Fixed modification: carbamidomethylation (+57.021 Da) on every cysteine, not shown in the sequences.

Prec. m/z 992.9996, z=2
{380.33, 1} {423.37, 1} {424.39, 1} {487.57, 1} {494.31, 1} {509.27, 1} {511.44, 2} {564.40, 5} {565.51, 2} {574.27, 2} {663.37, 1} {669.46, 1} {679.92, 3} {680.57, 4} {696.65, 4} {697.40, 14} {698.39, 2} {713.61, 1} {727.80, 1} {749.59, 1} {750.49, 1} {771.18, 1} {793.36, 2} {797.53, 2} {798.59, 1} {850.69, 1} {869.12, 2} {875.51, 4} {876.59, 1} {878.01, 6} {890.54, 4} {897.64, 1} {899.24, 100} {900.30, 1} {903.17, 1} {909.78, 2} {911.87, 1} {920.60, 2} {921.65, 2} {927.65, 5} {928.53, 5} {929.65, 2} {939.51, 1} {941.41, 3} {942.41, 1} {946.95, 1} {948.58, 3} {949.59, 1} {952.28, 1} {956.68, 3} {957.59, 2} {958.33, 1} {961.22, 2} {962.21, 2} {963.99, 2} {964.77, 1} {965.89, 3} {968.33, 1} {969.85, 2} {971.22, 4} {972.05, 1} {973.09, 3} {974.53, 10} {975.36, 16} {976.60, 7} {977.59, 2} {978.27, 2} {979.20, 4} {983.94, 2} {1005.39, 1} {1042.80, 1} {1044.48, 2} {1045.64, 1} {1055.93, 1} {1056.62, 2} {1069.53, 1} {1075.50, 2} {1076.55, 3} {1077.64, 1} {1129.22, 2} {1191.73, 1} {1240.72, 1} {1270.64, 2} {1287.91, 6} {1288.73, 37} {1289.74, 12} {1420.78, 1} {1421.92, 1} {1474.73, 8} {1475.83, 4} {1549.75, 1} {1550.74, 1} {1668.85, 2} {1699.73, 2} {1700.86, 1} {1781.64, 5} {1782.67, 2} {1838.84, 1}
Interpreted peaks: {"899.24": "y15^2", "1288.73": "y11", "697.40": "b6", "1289.74": "y11 M+1", "1474.73": "y12", "927.65": "y16^2", "1475.83": "y12 M+1", "680.57": "b6-NH3", "941.41": "b8", "698.39": "b6 M+1", "1044.48": "y9", "511.44": "b5", "942.41": "b8 M+1", "1045.64": "y9 M+1"}
Peptide candidates:
1. MGPPQWPFSTQYELIGK[Label:13C(6)] - 99%
Modifications: a heavy SILAC label on K17 | Elemental formula: C87[13C]6H135N21O25S | Monoisotopic mass: 1983.9860 Da | Matched intensity: 51% | Bonds covered: 5 of 16 | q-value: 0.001 | Source protein: Altered inheritance of mitochondria protein 46, mitochondrial (AIM46, P38885) | Protein's organism: Saccharomyces cerevisiae | Observed mass: 1983.985 Da | Stretches of unproven order: P3-Q5, P7-F8, S9-K17

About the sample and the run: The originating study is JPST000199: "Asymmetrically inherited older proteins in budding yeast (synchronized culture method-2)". The sample is from Saccharomyces cerevisiae. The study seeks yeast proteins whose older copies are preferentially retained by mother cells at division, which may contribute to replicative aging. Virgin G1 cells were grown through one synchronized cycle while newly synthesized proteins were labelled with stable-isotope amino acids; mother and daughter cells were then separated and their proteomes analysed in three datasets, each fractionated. Experimental condition: run type: fraction series; material: daughter cells; time: one synchronized cell cycle from virgin G1 cells; fraction: 11. Proteolysis: trypsin. The spectra were recorded on LTQ Orbitrap. Fragment tolerance: 0.5 m/z.